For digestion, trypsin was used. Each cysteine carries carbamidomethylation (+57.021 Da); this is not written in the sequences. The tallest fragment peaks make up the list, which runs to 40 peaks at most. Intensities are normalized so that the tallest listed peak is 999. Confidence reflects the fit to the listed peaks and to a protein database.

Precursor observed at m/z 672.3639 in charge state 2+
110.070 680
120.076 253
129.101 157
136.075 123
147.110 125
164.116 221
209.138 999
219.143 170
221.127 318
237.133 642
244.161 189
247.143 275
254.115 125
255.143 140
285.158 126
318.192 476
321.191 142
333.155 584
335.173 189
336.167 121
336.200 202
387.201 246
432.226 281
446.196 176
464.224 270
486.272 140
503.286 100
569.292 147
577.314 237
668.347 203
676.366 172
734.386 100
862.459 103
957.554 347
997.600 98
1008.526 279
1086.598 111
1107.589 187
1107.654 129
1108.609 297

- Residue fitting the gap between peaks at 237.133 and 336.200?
  Taking the difference yields 99.067, in agreement with valine (V), residue mass 99.068.

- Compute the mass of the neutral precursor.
  Result 1342.713 Da; calc: (m/z − 1.00728) × 2.

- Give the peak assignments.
  y_1 (147.11), y_3 (335.17), y_4 (464.22), y_6 (676.37), y_9 (1008.53), y_10 (1107.59), b_2 (237.13), b_3 (336.20), b_6 (668.35), y_1-H2O (129.10), y_4-H2O (446.20), b_3-H2O (318.19), a_2 (209.14), internal VF (247.14), internal FGQ (333.16), immonium H (110.07)

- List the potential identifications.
  HVVFGQVIEGMK, 0.99

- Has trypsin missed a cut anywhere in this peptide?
  It has none.

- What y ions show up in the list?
  y1, y3, y4, y6, y9 and y10.

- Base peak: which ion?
  It is a_2 at m/z 209.138: the first 2 residues (HV), charge 1+, minus CO.

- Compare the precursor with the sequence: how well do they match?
  The m/z should be 672.3606 in theory, so the error is +4.8 ppm.